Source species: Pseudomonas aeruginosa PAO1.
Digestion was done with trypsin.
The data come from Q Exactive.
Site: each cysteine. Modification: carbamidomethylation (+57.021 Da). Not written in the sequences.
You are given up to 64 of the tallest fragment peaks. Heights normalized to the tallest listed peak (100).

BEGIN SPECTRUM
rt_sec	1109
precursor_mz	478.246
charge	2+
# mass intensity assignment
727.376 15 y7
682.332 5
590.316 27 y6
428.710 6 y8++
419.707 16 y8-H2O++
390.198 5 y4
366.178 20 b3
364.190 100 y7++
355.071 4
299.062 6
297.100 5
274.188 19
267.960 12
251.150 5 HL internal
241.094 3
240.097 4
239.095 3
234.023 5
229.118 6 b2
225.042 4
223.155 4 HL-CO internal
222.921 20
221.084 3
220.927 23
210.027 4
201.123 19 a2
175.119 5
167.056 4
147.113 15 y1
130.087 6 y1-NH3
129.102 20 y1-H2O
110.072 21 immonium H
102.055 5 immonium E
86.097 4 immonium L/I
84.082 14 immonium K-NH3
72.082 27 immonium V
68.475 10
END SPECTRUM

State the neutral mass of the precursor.
The neutral mass is 954.477 Da, from (m/z − 1.00728) × 2.

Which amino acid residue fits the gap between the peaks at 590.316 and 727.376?
The peaks are 137.060 apart, matching histidine (H) with residue mass 137.059.

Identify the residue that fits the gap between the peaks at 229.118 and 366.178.
It works out to 137.060, which fits histidine (H) (residue mass 137.059).

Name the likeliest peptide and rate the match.
VEHLSGGEK [0.99]

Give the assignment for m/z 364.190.
The peak at m/z 364.190 belongs to y7++, i.e. the last 7 residues (HLSGGEK), charge 2+.